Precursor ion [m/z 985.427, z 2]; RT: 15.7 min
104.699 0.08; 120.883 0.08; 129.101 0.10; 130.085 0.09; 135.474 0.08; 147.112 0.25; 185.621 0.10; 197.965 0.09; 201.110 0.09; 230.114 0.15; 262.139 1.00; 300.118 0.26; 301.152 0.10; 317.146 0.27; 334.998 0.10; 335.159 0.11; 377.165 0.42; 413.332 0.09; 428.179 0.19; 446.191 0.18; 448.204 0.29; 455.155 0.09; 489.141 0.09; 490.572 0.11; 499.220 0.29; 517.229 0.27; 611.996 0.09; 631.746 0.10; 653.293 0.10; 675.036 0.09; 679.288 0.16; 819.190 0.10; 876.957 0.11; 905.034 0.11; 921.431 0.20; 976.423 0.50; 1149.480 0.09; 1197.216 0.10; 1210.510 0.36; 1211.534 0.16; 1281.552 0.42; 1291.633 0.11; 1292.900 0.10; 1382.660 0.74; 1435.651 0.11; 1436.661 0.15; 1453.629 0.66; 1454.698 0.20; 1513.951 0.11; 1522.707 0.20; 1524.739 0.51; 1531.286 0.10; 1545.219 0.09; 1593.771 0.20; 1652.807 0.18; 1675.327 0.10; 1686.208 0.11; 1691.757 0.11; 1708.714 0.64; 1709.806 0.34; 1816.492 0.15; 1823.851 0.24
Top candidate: Q(+0.98)STQAATASSRNSC(+57.02)AADDK
Reliability: 0.45
Other possibilities: QSTQ(+0.98)AATASSRNSC(+57.02)AADDK 0.40
These differ only in where the modification sits.
Protein: Glycine amidinotransferase, mitochondrial (GATM, P50440); Position in protein: 37-55
Explained peaks, taking the likeliest candidate:
147.112 y(1)
262.139 y(2)
377.165 y(3)
448.204 y(4)
1210.510 y(11)
1281.552 y(12)
1453.629 y(14)
446.191 b(4)
517.229 b(5)
1708.714 b(17)
129.101 y(1)-H2O
130.085 y(1)-NH3
300.118 b(3)-H2O
428.179 b(4)-H2O
499.220 b(5)-H2O
976.423 p-H2O++
230.114 internal TQ
301.152 internal TQA
317.146 internal STQ

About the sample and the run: Organism(s): Homo sapiens. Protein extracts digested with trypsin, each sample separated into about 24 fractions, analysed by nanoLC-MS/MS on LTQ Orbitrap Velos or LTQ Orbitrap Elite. Fragmentation technique: HCD.